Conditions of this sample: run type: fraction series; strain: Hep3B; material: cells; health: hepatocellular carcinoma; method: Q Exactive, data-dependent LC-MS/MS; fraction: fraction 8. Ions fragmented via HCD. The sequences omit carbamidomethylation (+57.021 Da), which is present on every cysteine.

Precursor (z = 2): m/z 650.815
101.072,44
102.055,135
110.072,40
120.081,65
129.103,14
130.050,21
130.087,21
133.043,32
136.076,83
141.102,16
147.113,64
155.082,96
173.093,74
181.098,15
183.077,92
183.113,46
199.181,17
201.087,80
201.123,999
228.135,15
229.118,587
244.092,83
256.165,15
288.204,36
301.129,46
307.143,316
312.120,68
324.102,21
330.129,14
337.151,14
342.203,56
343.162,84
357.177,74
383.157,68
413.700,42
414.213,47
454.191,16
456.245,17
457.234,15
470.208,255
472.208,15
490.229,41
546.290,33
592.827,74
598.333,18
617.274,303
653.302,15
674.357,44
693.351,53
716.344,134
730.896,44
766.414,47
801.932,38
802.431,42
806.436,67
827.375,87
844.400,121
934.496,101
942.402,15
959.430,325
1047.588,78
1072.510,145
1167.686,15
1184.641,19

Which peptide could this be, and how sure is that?
DLLDQVFYCK
Reliability: near certain
Also possible: nothing close

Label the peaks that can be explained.
101.072	imm Q
120.081	imm F
129.103	y1-H2O
130.087	y1-NH3
133.043	imm C(cam)
136.076	imm Y
147.113	y1
201.123	a2
228.135	int(QV)
229.118	b2
244.092	int(DQ)
307.143	y2
324.102	int(YC)
342.203	b3
343.162	int(DQV)
357.177	int(LDQ)
456.245	int(LDQV)
457.234	b4
470.208	y3
490.229	int(DQVF)
617.274	y4
716.344	y5
827.375	y6-NH3
844.400	y6
942.402	y7-NH3
959.430	y7
1072.510	y8

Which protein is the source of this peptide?
FYVE, RhoGEF and PH domain-containing protein 4 (FGD4, Q96M96), residues 226 to 235.